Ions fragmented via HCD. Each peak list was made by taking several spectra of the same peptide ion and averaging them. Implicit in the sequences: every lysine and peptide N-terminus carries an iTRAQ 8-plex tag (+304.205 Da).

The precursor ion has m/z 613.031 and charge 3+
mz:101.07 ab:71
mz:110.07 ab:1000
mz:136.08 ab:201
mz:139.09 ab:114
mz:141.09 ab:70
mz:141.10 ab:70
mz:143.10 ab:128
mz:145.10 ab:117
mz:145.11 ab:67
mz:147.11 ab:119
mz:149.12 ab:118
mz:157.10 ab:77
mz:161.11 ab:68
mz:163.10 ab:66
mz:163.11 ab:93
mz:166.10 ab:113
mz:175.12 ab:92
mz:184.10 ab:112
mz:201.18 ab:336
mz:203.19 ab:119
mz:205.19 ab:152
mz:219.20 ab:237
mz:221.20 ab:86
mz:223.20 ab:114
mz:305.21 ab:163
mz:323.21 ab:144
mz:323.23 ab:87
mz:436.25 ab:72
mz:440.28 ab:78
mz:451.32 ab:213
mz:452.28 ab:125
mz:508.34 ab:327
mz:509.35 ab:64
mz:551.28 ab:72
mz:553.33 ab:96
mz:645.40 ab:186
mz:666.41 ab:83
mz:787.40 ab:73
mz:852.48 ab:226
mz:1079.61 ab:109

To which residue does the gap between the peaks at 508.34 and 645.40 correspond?
The spacing of 137.06 matches histidine (H), whose residue mass is 137.06.

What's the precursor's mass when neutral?
(m/z − 1.00728) × 3 = 1836.071 Da.

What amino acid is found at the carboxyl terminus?
Residue: lysine (K).

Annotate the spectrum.
y1 +K: 451.32
y2 +G: 508.34
y3 +H: 645.40
y3++: 323.21
b1 +F: 452.28
b2 +T: 553.33
b3 +L: 666.41
b5 +AD: 852.48
b7 +LN: 1079.61
immonium H: 110.07
intact tag: 305.21
y2 13C: 509.35

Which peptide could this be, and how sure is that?
FTLADLNIHGK (99%)

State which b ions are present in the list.
b1, b2, b3, b5 and b7.